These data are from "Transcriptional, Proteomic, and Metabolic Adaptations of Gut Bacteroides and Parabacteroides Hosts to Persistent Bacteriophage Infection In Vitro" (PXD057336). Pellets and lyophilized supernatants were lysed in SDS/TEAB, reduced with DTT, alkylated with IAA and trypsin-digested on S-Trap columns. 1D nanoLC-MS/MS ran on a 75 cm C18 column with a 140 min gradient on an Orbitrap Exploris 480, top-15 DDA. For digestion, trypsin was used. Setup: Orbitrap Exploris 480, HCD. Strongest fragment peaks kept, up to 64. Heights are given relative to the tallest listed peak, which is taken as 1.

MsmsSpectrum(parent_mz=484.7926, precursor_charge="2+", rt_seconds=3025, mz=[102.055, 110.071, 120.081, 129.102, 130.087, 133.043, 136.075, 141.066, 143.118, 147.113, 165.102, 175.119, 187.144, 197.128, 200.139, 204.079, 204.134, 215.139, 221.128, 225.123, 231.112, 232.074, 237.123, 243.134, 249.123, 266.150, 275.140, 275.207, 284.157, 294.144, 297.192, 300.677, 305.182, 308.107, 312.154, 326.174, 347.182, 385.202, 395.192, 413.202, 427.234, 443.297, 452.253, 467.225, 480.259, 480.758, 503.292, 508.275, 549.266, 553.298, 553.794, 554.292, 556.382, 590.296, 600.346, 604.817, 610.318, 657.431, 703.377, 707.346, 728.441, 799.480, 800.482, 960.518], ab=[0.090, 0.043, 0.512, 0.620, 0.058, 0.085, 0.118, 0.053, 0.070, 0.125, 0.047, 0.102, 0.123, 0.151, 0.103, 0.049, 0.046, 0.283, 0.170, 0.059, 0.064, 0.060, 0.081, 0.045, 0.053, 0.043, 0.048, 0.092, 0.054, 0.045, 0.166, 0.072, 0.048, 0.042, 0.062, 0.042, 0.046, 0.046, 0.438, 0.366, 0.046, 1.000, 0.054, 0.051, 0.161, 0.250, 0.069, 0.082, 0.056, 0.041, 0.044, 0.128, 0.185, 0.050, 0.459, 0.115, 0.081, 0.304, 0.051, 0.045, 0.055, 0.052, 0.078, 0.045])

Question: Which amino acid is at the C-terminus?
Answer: The residue is lysine (K).

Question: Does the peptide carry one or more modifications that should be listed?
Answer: Yes, cyclisation to pyroglutamate on the N-terminus.

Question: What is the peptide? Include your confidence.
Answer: (-17.03)-QSITIPAKK
Chance of being right: 99%
Alternative assignments: none in contention

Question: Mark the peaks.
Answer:
m/z 129.102: y1-H2O
m/z 130.087: y1-NH3
m/z 147.113: y1
m/z 275.207: y2
m/z 284.157: a3
m/z 294.144: b3-H2O
m/z 297.192: int(PAK)
m/z 312.154: b3
m/z 395.192: b4-H2O
m/z 413.202: b4
m/z 443.297: y4
m/z 508.275: b5-H2O
m/z 556.382: y5
m/z 657.431: y6
Further peaks fit a co-eluting peptide: ELTFC(+57.02)AKPGATVR, charge 3, m/z 483.92; its peaks: y1 175.119, b2 243.134, y5 503.292, y6 600.346, y7 728.441, y8 799.480